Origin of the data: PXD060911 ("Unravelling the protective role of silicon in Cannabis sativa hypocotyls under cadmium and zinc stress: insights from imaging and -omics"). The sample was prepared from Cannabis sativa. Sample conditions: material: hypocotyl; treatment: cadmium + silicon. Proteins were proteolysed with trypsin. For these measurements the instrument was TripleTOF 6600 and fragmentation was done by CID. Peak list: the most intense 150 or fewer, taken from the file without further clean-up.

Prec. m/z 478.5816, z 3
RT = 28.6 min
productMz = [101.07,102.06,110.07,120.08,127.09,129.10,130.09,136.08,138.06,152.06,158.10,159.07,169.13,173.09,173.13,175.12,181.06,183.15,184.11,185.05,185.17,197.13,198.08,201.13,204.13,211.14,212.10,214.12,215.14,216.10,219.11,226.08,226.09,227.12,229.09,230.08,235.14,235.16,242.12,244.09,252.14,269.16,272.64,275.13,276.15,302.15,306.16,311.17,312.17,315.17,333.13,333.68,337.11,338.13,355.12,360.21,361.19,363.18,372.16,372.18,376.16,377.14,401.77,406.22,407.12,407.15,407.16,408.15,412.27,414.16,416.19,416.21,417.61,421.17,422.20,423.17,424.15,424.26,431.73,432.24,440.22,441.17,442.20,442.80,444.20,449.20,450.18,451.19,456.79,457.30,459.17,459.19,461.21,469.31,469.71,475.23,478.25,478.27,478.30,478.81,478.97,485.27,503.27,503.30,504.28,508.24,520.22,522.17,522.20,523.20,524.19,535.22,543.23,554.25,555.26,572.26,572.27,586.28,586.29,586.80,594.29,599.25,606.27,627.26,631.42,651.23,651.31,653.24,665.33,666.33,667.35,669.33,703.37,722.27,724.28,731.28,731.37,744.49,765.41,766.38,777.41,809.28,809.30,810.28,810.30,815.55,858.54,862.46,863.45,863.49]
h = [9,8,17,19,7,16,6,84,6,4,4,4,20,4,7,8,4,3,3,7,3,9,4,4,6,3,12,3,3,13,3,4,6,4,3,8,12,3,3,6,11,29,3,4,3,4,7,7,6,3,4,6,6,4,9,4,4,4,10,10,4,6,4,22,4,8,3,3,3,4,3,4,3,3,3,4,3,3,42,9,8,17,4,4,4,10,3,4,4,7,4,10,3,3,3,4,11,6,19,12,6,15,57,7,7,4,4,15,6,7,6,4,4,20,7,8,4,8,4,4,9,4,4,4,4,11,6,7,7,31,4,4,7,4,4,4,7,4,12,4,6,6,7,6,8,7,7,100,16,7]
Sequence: NEQSIPVYPHHL
Probability: 99%
Chemical formula: C65H96N18O19; Precursor error: +9.1 ppm; Matched intensity: 43%; Bonds covered: 8 of 11; Precursor neutral mass: 1432.723 Da
Fragment ions: 269.16 y2 +HL | 406.22 y3 +H | 503.27 y4 +P | 252.14 y4^2 | 666.33 y5 +Y | 333.68 y5^2 | 765.41 y6 +V | 862.46 y7 +P | 431.73 y7^2 | 244.09 b2 +NE | 459.19 b4 +QS | 572.26 b5 +I | 669.33 b6 +P | 355.12 b3-NH3 | 441.17 b4-H2O | 554.25 b5-H2O | 651.31 b6-H2O | 216.10 a2 | 173.13 SI-CO internal | 183.15 IP-CO internal | 201.13 SI internal | 211.14 IP internal | 372.18 PHH internal | 101.07 immonium Q | 102.06 immonium E | 110.07 immonium H | 136.08 immonium Y | 504.28 y4 iso1 | 555.26 b5-H2O iso1